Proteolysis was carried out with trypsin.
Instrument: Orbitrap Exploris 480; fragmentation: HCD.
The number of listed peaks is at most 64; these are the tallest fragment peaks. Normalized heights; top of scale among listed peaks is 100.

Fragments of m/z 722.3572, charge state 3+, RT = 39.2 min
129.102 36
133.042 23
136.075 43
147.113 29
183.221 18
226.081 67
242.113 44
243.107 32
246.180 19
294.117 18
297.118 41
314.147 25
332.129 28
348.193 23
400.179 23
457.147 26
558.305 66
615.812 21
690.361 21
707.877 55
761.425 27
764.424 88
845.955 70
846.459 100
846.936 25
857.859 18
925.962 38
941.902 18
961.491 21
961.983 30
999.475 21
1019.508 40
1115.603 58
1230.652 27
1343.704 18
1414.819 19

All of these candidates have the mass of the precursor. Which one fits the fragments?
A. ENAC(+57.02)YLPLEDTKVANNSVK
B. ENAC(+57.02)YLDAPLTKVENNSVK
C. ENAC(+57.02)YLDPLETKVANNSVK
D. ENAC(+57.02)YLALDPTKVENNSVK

Best fit: D
Totals of matched b and y ions: 7 for A, 7 for B, 7 for C and 12 for D.

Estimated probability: 0.99
Annotated peaks: 147.113 y1+, 246.180 y2+, 1115.603 y10+, 558.305 y10++, 1230.652 y11+, 615.812 y11++, 1343.704 y12+, 707.877 y13++, 764.424 y14++, 845.955 y15++, 925.962 y16++, 961.491 y17++, 129.102 y1-H2O+, 226.081 b2-H2O+, 297.118 b3-H2O+, 457.147 b4-H2O+, 348.193 int YLA, 133.042 immonium C(cam), 136.075 immonium Y, 846.459 y15++ iso1